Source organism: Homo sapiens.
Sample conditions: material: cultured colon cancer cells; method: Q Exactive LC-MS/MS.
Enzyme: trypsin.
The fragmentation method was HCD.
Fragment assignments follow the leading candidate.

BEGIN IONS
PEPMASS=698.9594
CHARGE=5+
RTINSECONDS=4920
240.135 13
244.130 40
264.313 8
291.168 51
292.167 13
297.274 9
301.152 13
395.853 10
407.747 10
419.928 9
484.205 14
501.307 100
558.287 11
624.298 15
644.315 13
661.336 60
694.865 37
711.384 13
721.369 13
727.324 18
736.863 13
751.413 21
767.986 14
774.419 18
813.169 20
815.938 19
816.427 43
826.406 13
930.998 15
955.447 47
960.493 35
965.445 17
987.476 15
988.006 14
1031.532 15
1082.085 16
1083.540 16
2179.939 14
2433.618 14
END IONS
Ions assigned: 501.307 y5; 661.336 y6; 291.168 y3; 955.447 b8; 244.130 b2; 694.865 y12++; 960.493 y8; 751.413 y13++; 815.938 y14++; 727.324 b6; 774.419 y7; 1083.540 b9; 484.205 int PEQE; 826.406 b7; 644.315 y6-NH3; 301.152 int GKD; 721.369 y19+++
Match: KDPEQEVEKFVTSNTQELGKDKWLC(+57.02)PLSGK, probability 90%
Modifications: carbamidomethylation on C25
Elemental formula: C153H244N40O51S
Calculated monoisotopic mass: 3489.7450 Da
Intensity explained: 62%
Bonds covered: 14 of 29
Protein: Serrate RNA effector molecule homolog (SRRT, Q9BXP5)
Position in protein: 691-720
Protein's organism: Homo sapiens
Precursor neutral mass: 3489.761 Da
Order taken from the database: K1-D2, P3-E6, F10-V11, T12-Q16, G19-K22, P26-L27, S28-K30